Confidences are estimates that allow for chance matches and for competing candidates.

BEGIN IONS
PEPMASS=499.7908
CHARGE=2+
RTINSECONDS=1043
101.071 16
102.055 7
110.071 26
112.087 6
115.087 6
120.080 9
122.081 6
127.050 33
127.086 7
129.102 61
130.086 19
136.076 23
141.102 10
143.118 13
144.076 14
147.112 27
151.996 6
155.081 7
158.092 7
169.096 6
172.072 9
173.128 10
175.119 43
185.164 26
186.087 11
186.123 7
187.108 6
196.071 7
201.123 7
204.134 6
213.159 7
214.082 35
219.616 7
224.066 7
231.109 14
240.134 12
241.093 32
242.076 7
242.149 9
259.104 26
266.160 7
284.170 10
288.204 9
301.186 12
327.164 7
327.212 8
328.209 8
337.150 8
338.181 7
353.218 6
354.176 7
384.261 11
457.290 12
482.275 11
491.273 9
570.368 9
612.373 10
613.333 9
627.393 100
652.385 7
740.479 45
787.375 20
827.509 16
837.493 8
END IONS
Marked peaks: y1 (147.112) | y2 (204.134) | y3 (301.186) | y4 (457.290) | y5 (570.368) | y6 (627.393) | y7 (740.479) | y8 (827.509) | b1 (172.072) | b2 (259.104) | y1-H2O (129.102) | y1-NH3 (130.086) | y2-H2O (186.123) | y2-NH3 (187.108) | b2-H2O (241.093) | b2-NH3 (242.076) | b3-H2O (354.176) | a1 (144.076) | a2 (231.109) | precursor-NH3++ (491.273) | GIR internal (327.212) | imm(R-NH3) (112.087)
Assignment: (+57.02)-NSIGIRPGK
Est. probability: 0.90
Other candidates: none found
Calculated monoisotopic mass: 997.5669 Da
Matched intensity: 48%
Bond coverage: 8 of 8
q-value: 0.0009
Neutral mass: 997.567 Da
Order taken from the database: none

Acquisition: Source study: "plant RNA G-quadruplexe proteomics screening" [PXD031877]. Taxon: Arabidopsis thaliana. Sample details: material: 7-day-old seedling lysate. Proteolysis: trypsin. Which instrument? Q Exactive HF-X.